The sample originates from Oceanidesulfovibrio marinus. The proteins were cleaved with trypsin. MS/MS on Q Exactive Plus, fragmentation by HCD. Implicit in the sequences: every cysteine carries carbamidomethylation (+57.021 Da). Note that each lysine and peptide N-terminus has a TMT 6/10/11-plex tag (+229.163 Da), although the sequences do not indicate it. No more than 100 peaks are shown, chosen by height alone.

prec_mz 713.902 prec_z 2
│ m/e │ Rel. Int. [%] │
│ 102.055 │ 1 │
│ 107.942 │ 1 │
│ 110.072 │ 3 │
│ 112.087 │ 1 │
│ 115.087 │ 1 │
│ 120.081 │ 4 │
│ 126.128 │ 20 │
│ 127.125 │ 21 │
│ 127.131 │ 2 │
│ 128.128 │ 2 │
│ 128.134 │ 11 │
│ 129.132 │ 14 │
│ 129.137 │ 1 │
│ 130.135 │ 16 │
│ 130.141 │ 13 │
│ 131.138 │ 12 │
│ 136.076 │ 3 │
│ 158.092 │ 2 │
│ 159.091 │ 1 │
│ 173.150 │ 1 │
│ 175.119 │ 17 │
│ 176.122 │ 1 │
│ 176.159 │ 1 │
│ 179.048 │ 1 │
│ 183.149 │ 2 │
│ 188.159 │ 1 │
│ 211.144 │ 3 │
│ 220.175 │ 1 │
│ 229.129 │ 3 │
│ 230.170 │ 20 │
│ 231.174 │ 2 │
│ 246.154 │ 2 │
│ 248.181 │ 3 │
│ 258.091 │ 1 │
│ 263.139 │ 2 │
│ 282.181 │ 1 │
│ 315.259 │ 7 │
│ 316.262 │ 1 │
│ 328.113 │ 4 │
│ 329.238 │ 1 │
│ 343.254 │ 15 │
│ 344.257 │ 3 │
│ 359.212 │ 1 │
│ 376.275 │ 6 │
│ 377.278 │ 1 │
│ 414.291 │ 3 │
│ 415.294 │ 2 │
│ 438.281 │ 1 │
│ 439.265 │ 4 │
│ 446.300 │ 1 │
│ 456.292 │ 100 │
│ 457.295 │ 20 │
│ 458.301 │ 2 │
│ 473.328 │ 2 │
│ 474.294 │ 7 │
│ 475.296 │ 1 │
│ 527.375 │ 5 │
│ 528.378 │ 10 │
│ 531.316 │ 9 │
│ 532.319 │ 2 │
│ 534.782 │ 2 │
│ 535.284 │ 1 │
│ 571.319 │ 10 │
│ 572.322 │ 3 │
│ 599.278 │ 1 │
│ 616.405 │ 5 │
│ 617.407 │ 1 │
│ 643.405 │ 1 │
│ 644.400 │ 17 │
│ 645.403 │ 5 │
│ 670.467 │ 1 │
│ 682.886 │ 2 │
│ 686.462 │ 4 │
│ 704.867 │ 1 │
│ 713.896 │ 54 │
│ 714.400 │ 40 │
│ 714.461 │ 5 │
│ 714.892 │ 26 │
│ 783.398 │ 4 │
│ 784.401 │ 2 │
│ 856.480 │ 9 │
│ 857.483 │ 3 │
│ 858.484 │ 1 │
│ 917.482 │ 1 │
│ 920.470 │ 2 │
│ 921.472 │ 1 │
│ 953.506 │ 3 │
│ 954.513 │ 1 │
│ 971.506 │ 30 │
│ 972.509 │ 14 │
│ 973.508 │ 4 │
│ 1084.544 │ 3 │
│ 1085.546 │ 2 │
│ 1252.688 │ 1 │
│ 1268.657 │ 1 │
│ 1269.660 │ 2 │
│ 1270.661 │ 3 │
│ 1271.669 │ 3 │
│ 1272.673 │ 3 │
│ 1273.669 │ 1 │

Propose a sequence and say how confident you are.
LMGLPDDPLAR, 99%

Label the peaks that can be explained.
  175.119 y1 +R
  246.154 y2 +A
  456.292 y4 +PL
  571.319 y5 +D
  783.398 y7 +PD
  953.506 y9 +GL
  1084.544 y10 +M
  343.254 b1 +L
  474.294 b2 +M
  531.316 b3 +G
  644.400 b4 +L
  856.480 b6 +PD
  971.506 b7 +D
  1252.688 b10 +PLA
  158.092 y1-NH3
  229.129 y2-NH3
  438.281 y4-H2O
  439.265 y4-NH3
  315.259 a1
  446.300 a2
  616.405 a4
  713.896 prec++
  183.149 internal LP-CO
  211.144 internal LP
  282.181 internal PLA
  328.113 internal PDD
  112.087 immonium R-NH3
  230.170 intact tag
  126.128 reporter
  127.125 reporter
  127.131 reporter
  128.128 reporter
  128.134 reporter
  129.132 reporter
  129.137 reporter
  130.135 reporter
  130.141 reporter
  131.138 reporter
  176.122 y1 iso1
  231.174 intact tag iso1
  316.262 a1 iso1
  344.257 b1 iso1
  457.295 y4 iso1
  458.301 y4 iso2
  475.296 b2 iso1
  532.319 b3 iso1
  572.322 y5 iso1
  617.407 a4 iso1
  645.403 b4 iso1
  714.400 prec++ iso1
  784.401 y7 iso1
  857.483 b6 iso1
  858.484 b6 iso2
  954.513 y9 iso1
  972.509 b7 iso1
  973.508 b7 iso2
  1085.546 y10 iso1

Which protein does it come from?
Tetratricopeptide repeat-containing protein (E8L03_17825, A0ABX6NLT9), residues 373 to 383; it is shared, with other genes numbering 1.

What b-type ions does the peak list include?
b1, b2, b3, b4, b6, b7 and b10.

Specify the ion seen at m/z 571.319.
m/z 571.319 is y5: the last 5 residues (DPLAR), charge 1+.